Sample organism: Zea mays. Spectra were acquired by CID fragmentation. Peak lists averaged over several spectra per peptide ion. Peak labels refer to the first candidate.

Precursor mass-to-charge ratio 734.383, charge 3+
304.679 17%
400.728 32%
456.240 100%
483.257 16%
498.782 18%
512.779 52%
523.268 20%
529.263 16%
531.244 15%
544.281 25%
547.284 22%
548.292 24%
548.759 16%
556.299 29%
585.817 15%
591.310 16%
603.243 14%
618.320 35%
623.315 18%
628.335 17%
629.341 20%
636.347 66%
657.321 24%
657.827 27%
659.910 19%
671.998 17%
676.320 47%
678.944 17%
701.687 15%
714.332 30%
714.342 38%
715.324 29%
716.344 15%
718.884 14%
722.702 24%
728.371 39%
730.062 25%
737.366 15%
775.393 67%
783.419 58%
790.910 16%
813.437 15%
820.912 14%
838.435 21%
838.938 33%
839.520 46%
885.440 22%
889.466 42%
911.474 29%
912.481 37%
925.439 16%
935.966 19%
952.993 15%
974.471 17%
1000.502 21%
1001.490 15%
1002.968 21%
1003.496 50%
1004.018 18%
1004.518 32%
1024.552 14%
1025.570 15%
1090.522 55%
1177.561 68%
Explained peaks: 676.320 is y5 | 775.393 is y6 | 1003.496 is y8 | 1090.522 is y9 | 1177.561 is y10 | 523.268 is b4 | 636.347 is b5 | 783.419 is b6 | 911.474 is b7 | 456.240 is b7(2+) | 1024.552 is b8 | 512.779 is b8(2+) | 556.299 is b9(2+) | 657.321 is b11(2+) | 820.912 is b14(2+) | 885.440 is b15(2+) | 544.281 is y4-NH3 | 547.284 is b9-H2O(2+) | 591.310 is b10-NH3(2+) | 728.371 is parent-H2O(3+) | 657.827 is b11(2+) 13C | 1025.570 is b8 13C
ID: RHQTLFQLSSDLVDEVWK
Conf.: 99%
Mods: none | Theoretical neutral mass: 2200.1277 Da | Intensity explained: 49% | Stretches of unproven order: R1-T4, V16-K18